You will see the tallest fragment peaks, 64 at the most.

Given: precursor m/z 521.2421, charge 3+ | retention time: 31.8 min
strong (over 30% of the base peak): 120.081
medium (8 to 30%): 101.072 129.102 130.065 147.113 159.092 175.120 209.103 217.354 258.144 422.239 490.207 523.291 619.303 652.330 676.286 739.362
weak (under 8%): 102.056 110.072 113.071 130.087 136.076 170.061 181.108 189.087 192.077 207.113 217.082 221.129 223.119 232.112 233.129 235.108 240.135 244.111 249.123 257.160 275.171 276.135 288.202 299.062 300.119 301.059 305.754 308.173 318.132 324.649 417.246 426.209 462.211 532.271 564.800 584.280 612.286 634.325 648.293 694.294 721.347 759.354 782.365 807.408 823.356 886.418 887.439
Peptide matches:
* (cam)-M(ox)REWFSETFQK 0.65
* M(ox)RE(cam)WFSETFQK 0.10
Neutral mass: 1560.704 Da
Annotation for the first candidate: 101.072 is Q immonium | 102.056 is E immonium | 120.081 is F immonium | 129.102 is y1-H2O | 130.087 is y1-NH3 | 147.113 is y1 | 159.092 is W immonium | 189.087 is internal SE-CO | 207.113 is internal FS-CO | 217.082 is internal SE | 221.129 is internal TF-CO | 235.108 is internal FS | 249.123 is internal TF | 257.160 is y2-H2O | 258.144 is y2-NH3 | 275.171 is y2 | 276.135 is internal FQ | 300.119 is internal SET-H2O | 318.132 is internal SET | 422.239 is y3 | 426.209 is b3-CH4SO | 462.211 is a3 | 490.207 is b3 | 523.291 is y4 | 612.286 is b4-CH4SO | 634.325 is y5-H2O | 648.293 is a4 | 652.330 is y5 | 676.286 is b4 | 721.347 is y6-H2O | 739.362 is y6 | 759.354 is b5-CH4SO | 823.356 is b5

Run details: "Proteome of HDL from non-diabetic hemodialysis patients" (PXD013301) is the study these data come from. organism=Homo sapiens. HDL isolated from EDTA plasma by stepwise KBr density-gradient ultracentrifugation; reduced, alkylated, trypsin-digested, C18 desalted; nano-RSLC C18 coupled to Q Exactive HF, Top 20 HCD data-dependent acquisition, label-free quantification. Conditions of this sample: material: HDL from plasma; clinical group: healthy control (potential kidney donor). Protease used: trypsin.